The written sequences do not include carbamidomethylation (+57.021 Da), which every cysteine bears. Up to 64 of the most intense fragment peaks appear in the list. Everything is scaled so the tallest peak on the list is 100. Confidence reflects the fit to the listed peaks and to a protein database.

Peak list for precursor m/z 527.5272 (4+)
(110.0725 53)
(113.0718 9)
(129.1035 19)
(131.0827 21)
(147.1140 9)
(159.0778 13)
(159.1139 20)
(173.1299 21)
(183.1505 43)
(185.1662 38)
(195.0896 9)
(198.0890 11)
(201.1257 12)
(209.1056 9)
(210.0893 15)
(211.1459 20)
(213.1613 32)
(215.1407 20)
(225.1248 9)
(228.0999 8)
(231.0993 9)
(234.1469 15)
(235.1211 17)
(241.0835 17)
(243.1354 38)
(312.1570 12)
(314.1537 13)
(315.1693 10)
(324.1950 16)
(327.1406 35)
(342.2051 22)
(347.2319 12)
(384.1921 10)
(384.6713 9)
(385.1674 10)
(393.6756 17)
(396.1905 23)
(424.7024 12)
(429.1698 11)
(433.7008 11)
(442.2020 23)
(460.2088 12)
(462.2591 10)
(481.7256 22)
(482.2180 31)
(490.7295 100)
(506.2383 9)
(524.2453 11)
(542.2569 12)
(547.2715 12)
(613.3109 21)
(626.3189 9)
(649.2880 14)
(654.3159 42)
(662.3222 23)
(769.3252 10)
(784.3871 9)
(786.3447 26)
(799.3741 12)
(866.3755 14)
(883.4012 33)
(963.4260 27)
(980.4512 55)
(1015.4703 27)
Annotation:
- 327.1406: y3 +HGN
- 649.2880: y6 +ANH
- 786.3447: y7 +H
- 393.6756: y7^2
- 883.4012: y8 +P
- 442.2020: y8^2
- 980.4512: y9 +P
- 490.7295: y9^2
- 547.2715: y10^2 +L
- 159.0778: b2 +GT
- 769.3252: y7-17
- 866.3755: y8-17
- 963.4260: y9-17
- 482.2180: y9-17^2
- 228.0999: b3-18
- 542.2569: b6-18
- 784.3871: b8-18
- 131.0827: a2
- 173.1299: int(SI-28)
- 183.1505: int(LP-28)
- 185.1662: int(LV-28)
- 195.0896: int(HG)
- 201.1257: int(SI)
- 209.1056: int(HA)
- 211.1459: int(LP)
- 213.1613: int(LV)
- 215.1407: int(IE-28)
- 225.1248: int(IE-18)
- 235.1211: int(PH)
- 243.1354: int(IE)
- 315.1693: int(SVQ)
- 324.1950: int(ELV-18)
- 342.2051: int(ELV)
- 460.2088: int(HANH)
- 654.3159: int(PPHANH)
- 110.0725: H immonium
Suggested sequence: GTSVQSIELVLPPHANHHGN
Probability: 90%
Modifications: none; Chemical formula: C91H143N29O29; Calculated monoisotopic mass: 2106.0606 Da; Share of listed intensity explained: 69%; Organism: Homo sapiens; Order not fixed by the main ion series: G1-T2, S3-V10, A15-H17, H18-N20

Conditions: Source species: Homo sapiens. Which fragmentation method? HCD.